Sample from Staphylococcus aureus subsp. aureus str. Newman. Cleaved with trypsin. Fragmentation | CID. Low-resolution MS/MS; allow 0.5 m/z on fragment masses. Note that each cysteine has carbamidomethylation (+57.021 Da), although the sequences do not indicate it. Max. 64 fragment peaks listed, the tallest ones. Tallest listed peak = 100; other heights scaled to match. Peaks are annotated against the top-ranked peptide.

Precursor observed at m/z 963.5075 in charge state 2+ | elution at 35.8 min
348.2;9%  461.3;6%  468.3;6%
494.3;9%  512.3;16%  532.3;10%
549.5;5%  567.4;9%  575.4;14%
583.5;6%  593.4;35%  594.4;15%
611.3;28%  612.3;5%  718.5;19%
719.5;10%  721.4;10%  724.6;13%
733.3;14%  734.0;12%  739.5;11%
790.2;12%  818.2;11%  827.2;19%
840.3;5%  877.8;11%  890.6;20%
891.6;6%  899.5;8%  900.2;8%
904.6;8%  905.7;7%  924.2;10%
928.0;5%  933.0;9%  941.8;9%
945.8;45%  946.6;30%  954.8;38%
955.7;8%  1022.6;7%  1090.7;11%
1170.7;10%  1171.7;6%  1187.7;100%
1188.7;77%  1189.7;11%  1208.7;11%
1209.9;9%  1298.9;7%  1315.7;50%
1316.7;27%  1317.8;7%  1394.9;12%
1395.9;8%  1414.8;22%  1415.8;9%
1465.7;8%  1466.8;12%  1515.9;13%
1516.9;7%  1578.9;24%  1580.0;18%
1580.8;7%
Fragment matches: {"y11": 1187.7, "y11 13C": 1188.7, "y12": 1315.7, "parent-H2O 2+": 954.8, "b6-H2O": 593.4, "b6": 611.3, "y12 13C": 1316.7, "b15": 1578.9, "y13": 1414.8, "b17 2+": 890.6, "y15 2+": 827.2, "y6": 718.5, "b15 13C": 1580.0, "b5": 512.3, "b6-H2O 13C": 594.4, "y14": 1515.9, "b15 2+": 790.2, "b7": 739.5, "y10": 1090.7, "y16 2+": 877.8, "b12": 1208.7, "y11-NH3": 1170.7, "b7-H2O": 721.4, "y5": 532.3, "y6 13C": 719.5, "y13 13C": 1415.8, "b5-H2O": 494.3, "b12 13C": 1209.9, "y3": 348.2, "b14": 1465.7, "y8": 904.6, "b10": 1022.6, "y14 13C": 1516.9, "y12-NH3": 1298.9, "y4": 461.3, "a6": 583.5, "y11-NH3 13C": 1171.7, "y17 2+": 928.0, "b6 13C": 612.3}
Best hit: ATTHTVKPGESVWAISNK
Certainty: very high
Modifications: none | Formula: C85H136N24O27 | Matched intensity: 72% | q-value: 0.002 | Specificity: one end was not made by the enzyme | Stretches of unproven order: G9-E10, S11-V12, S16-N17